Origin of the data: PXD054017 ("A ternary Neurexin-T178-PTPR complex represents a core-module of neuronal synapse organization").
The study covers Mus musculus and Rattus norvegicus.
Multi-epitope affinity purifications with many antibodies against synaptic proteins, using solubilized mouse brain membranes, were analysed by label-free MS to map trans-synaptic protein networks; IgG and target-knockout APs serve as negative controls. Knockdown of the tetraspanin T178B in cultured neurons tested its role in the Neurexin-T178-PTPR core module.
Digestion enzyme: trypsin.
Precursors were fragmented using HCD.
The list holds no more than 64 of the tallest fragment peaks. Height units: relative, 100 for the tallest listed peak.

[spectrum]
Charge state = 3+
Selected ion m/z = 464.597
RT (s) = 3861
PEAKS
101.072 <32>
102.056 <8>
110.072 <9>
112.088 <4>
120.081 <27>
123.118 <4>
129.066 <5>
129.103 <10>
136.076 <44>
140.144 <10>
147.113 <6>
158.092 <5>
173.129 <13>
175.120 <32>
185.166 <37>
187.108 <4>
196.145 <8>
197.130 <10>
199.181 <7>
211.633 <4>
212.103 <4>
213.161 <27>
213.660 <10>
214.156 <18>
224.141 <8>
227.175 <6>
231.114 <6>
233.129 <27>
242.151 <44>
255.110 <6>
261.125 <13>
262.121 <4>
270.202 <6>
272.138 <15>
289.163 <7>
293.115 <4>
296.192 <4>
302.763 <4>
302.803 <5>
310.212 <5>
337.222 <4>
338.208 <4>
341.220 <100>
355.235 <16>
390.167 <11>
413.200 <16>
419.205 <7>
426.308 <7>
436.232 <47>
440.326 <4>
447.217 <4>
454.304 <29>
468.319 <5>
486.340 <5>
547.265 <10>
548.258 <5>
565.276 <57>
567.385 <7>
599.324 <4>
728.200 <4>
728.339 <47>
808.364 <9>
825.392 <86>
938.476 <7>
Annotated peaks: 101.072 is imm(Q), 102.056 is imm(E), 112.088 is imm(R-NH3), 120.081 is imm(F), 136.076 is imm(Y), 158.092 is y1-NH3, 175.120 is y1, 185.166 is a2, 199.181 is II-CO internal, 213.161 is b2, 214.156 is LQ-CO internal, 227.175 is II internal, 233.129 is PY-CO internal, 242.151 is LQ internal, 261.125 is PY internal, 262.121 is FN internal, 272.138 is y2-NH3, 289.163 is y2, 293.115 is YE internal, 341.220 is b3, 355.235 is LQI internal, 390.167 is PYE internal, 413.200 is y6++, 419.205 is y3-NH3, 426.308 is a4, 436.232 is y3, 454.304 is b4, 468.319 is LQII internal, 547.265 is y4-H2O, 565.276 is y4, 567.385 is b5, 728.339 is y5, 808.364 is y6-NH3, 825.392 is y6, 938.476 is y7
Candidate: VLQIIPYEFNR (prob. 0.99)
Modifications: none | Formula: C66H102N16O17 | Theoretical neutral mass: 1390.7609 Da | Backbone bonds with an ion: 9 of 10 | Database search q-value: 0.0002 | Precursor neutral mass: 1390.769 Da | Stretches of unproven order: V1-L2